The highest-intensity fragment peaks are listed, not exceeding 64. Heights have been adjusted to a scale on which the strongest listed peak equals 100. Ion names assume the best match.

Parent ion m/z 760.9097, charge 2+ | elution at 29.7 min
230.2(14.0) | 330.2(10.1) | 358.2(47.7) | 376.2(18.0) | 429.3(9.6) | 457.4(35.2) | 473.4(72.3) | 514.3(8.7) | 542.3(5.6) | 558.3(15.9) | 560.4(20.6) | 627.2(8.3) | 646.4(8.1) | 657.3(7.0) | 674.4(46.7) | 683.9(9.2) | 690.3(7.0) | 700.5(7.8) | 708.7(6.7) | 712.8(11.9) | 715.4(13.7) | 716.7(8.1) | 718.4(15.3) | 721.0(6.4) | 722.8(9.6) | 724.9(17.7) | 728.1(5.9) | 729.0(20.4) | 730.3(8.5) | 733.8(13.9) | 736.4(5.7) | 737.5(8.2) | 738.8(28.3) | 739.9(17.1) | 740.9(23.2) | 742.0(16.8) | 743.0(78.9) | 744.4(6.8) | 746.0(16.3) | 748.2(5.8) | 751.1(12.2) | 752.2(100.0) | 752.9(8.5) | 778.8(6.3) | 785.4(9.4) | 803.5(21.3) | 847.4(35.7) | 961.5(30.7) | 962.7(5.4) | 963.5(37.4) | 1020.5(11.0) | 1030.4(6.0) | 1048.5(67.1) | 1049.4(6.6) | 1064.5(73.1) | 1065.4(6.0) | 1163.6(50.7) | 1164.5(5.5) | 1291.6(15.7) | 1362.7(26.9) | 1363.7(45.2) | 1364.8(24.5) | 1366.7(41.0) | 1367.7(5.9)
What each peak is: 376.2 (y1), 473.4 (y2), 560.4 (y3), 674.4 (y4), 803.5 (y5), 963.5 (y6), 1064.5 (y7), 1163.6 (y8), 358.2 (b1), 457.4 (b2), 558.3 (b3), 718.4 (b4), 847.4 (b5), 961.5 (b6), 1048.5 (b7), 542.3 (y3-H2O), 657.3 (y4-NH3), 785.4 (y5-H2O), 700.5 (b4-H2O), 1030.4 (b7-H2O), 330.2 (a1), 429.3 (a2), 690.3 (a4), 1020.5 (a7), 752.2 (parent-H2O++), 1049.4 (b7 iso1), 1065.4 (y7 iso1), 1164.5 (y8 iso1)
Call: (+229.16)-QVTC(+57.02)ENSPK(+229.16)
Reliability: 0.99
Modifications: a TMT 6/10/11-plex tag on the N-terminus, carbamidomethylation on C4 and a TMT 6/10/11-plex tag on K9
Molecular formula: C58[13C]8H111N15[15N]2O21S
Monoisotopic mass: 1519.8070 Da
Explained intensity: 58%
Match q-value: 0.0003
Source protein: Centromere-associated protein E (CENPE, Q02224)
Location: 2599-2607
Order taken from the database: none

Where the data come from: The sample was prepared from Homo sapiens. Conditions of this sample: fraction: 18. Proteins were subjected to digestion with trypsin. Which instrument and fragmentation? Orbitrap Fusion Lumos and CID. Fragment tolerance: 0.5 m/z.